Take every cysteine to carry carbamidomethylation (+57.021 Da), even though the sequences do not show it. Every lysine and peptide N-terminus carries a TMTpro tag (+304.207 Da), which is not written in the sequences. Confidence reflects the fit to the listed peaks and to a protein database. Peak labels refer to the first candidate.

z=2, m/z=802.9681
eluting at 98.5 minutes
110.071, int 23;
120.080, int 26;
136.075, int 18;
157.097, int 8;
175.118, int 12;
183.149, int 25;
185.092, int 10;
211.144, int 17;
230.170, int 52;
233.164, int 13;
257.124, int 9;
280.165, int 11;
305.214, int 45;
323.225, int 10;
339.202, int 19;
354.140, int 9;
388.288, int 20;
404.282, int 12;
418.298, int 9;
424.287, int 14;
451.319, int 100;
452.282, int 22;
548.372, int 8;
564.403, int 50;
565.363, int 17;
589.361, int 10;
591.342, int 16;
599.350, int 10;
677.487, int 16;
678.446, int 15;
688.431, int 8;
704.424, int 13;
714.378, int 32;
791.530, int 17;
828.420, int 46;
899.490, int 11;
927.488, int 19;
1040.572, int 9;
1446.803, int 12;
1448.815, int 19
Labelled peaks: 451.319: y1 +K; 565.363: y2 +N; 678.446: y3 +I; 452.282: b1 +F; 599.350: b2 +F; 714.378: b3 +D; 828.420: b4 +N; 927.488: b5 +V; 1040.572: b6 +I; 424.287: a1; 899.490: a5; 120.080: immonium F; 305.214: intact tag
Putative peptide: FFDNVINK [99%]
Matched intensity: 45%
Bonds covered: 7 of 7
Protein: TBC1 domain family member 8B (Tbc1d8b, A3KGB4)
Location: 708-715
Protein's organism: Mus musculus
Measured neutral mass: 1603.922 Da
Order not fixed by the main ion series: none

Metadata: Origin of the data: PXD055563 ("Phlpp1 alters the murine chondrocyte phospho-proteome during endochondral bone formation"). Species: Mus musculus. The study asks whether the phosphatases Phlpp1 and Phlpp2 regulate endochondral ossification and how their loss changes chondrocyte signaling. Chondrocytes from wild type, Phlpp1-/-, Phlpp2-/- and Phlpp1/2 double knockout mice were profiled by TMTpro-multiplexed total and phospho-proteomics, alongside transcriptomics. Conditions of this sample: material: chondrocytes; extract: total protein (unenriched); fraction: 06. The proteins underwent trypsin digestion. The measurements were made on Orbitrap Fusion Lumos.